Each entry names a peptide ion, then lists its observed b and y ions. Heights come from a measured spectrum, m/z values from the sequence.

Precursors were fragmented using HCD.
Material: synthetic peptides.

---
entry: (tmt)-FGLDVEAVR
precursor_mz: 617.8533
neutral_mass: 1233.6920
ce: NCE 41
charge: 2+
mz_values: [175.12, 274.19, 345.22, 377.24, 434.26, 474.27, 547.34, 573.34, 662.37, 688.36, 761.44, 801.45, 858.47, 890.48, 961.52]
intensity_values: [850, 60, 350, 140, 150, 50, 120, 630, 1000, 80, 270, 30, 150, 410, 150]
ann: ["y1+", "y2+", "y3+", "b1+", "b2+", "y4+", "b3+", "y5+", "b4+", "y6+", "b5+", "y7+", "y8+", "b6+", "b7+"]

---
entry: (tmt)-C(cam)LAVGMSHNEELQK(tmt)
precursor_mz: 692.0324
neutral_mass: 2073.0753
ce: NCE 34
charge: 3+
mz_values: [376.28, 390.20, 503.28, 504.33, 543.28, 563.81, 574.32, 600.30, 607.32, 617.42, 664.82, 673.39, 701.35, 729.34, 746.46, 785.88, 786.41, 849.91, 861.45, 875.50, 948.48, 989.55, 1085.54, 1213.64]
intensity_values: [1000, 210, 200, 920, 300, 350, 510, 680, 120, 800, 560, 480, 50, 610, 610, 140, 160, 50, 490, 480, 650, 470, 40, 50]
ann: ["y1+", "b1+", "b2+", "y2+", "b8++", "y7++", "b3+", "b9++", "y8++", "y3+", "b10++", "b4+", "y10++", "b11++", "y4+", "b12++", "y12++", "b13++", "b6+", "y5+", "b7+", "y6+", "b8+", "y8+"]

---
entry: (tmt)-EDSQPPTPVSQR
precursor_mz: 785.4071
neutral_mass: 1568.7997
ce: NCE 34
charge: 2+
mz_values: [175.12, 303.18, 359.21, 390.21, 441.25, 474.24, 489.28, 561.27, 586.33, 687.38, 689.33, 784.43, 786.38, 881.48, 883.44, 984.48, 1009.54, 1096.57, 1180.60, 1211.60, 1267.64, 1395.70]
intensity_values: [320, 50, 230, 90, 30, 680, 20, 350, 210, 30, 1000, 190, 120, 860, 20, 190, 80, 520, 40, 150, 10, 80]
ann: ["y1+", "y2+", "b1+", "y3+", "y8++", "b2+", "y4+", "b3+", "y5+", "y6+", "b4+", "y7+", "b5+", "y8+", "b6+", "b7+", "y9+", "y10+", "b9+", "y11+", "b10+", "b11+"]

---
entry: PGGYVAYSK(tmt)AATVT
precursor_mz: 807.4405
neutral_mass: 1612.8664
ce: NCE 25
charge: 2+
mz_values: [120.07, 155.08, 212.10, 219.13, 375.17, 462.26, 474.23, 545.27, 576.82, 612.33, 647.85, 698.38, 708.34, 730.40, 747.91, 795.37, 819.51, 906.55, 1069.61, 1140.65, 1152.63, 1223.66, 1239.71, 1294.70, 1402.78, 1459.80, 1516.82]
intensity_values: [11, 76, 261, 54, 989, 33, 891, 663, 370, 554, 1000, 978, 272, 33, 554, 76, 217, 663, 641, 924, 98, 76, 272, 76, 22, 43, 43]
ann: ["y1+", "b2+", "b3+", "y2+", "b4+", "y5+", "b5+", "b6+", "b9++", "b10++", "b11++", "b12++", "b7+", "y12++", "b13++", "b8+", "y6+", "y7+", "y8+", "y9+", "b9+", "b10+", "y10+", "b11+", "y11+", "y12+", "y13+"]

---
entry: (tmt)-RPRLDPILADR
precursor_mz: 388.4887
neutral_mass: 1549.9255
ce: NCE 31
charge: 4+
mz_values: [175.12, 193.64, 213.81, 251.51, 289.85, 320.22, 322.20, 361.18, 376.76, 434.27, 474.27, 482.80, 539.34, 587.35, 684.40]
intensity_values: [90, 20, 10, 10, 1000, 20, 80, 80, 10, 140, 130, 40, 20, 10, 160]
ann: ["y1+", "b1++", "b3+++", "b4+++", "b5+++", "b3++", "b6+++", "y3+", "b4++", "b5++", "y4+", "b6++", "b7++", "y5+", "y6+"]

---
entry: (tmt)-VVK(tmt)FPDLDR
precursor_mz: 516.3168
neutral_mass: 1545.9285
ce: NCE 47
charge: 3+
mz_values: [175.12, 290.15, 329.24, 393.29, 403.23, 428.31, 466.82, 518.26, 560.32, 572.86, 609.86, 615.31, 686.92, 762.38, 785.56]
intensity_values: [1000, 60, 320, 230, 540, 190, 120, 30, 20, 170, 30, 140, 20, 80, 10]
ann: ["y1+", "y2+", "b1+", "b3++", "y3+", "b2+", "b4++", "y4+", "y7++", "b6++", "y8++", "y5+", "b8++", "y6+", "b3+"]

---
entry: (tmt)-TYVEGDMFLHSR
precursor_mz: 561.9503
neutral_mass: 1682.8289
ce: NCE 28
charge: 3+
mz_values: [175.12, 200.11, 256.65, 262.15, 330.18, 331.22, 395.71, 399.21, 453.22, 481.73, 494.28, 512.29, 546.25, 593.35, 659.36, 711.85, 722.39, 755.37, 779.41, 790.40, 894.44, 905.43, 962.45, 1025.48, 1091.49, 1172.55, 1285.63]
intensity_values: [80, 190, 150, 280, 250, 40, 350, 710, 100, 210, 430, 820, 80, 580, 740, 60, 250, 20, 100, 200, 1000, 70, 220, 390, 90, 150, 60]
ann: ["y1+", "y3++", "y4++", "y2+", "y5++", "b1+", "y6++", "y3+", "y7++", "y8++", "b2+", "y4+", "y9++", "b3+", "y5+", "b10++", "b4+", "b11++", "b5+", "y6+", "b6+", "y7+", "y8+", "b7+", "y9+", "b8+", "b9+"]

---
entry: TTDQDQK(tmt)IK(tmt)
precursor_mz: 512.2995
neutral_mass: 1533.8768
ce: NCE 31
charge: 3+
mz_values: [203.10, 318.13, 376.28, 423.81, 446.19, 487.84, 489.36, 523.77, 545.36, 561.22, 609.38, 666.90, 717.42]
intensity_values: [190, 40, 260, 270, 10, 400, 230, 20, 540, 20, 370, 1000, 100]
ann: ["b2+", "b3+", "y1+", "y3++", "b4+", "y4++", "y2+", "b7++", "y5++", "b5+", "y6++", "y7++", "y8++"]

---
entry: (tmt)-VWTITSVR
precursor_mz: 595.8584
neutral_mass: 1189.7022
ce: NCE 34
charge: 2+
mz_values: [175.12, 274.19, 329.24, 361.22, 462.27, 515.32, 575.35, 616.37, 676.40, 729.45, 830.50, 862.48, 917.53]
intensity_values: [1000, 90, 710, 80, 90, 240, 120, 610, 280, 300, 240, 790, 230]
ann: ["y1+", "y2+", "b1+", "y3+", "y4+", "b2+", "y5+", "b3+", "y6+", "b4+", "b5+", "y7+", "b6+"]

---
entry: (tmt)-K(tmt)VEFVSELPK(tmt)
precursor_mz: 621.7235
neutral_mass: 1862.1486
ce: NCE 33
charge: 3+
mz_values: [237.17, 293.71, 294.22, 343.75, 376.28, 408.27, 473.33, 481.81, 531.34, 574.86, 586.41, 587.43, 638.87, 639.38, 695.92, 715.46, 802.49, 901.56, 962.61, 1048.62, 1061.68, 1277.75]
intensity_values: [170, 40, 50, 60, 100, 360, 1000, 380, 420, 200, 100, 40, 40, 530, 280, 40, 90, 20, 10, 20, 10, 10]
ann: ["y2++", "y3++", "b1++", "b2++", "y1+", "b3++", "y2+", "b4++", "b5++", "b6++", "y3+", "b1+", "y9++", "b7++", "b8++", "y4+", "y5+", "y6+", "b4+", "y7+", "b5+", "b7+"]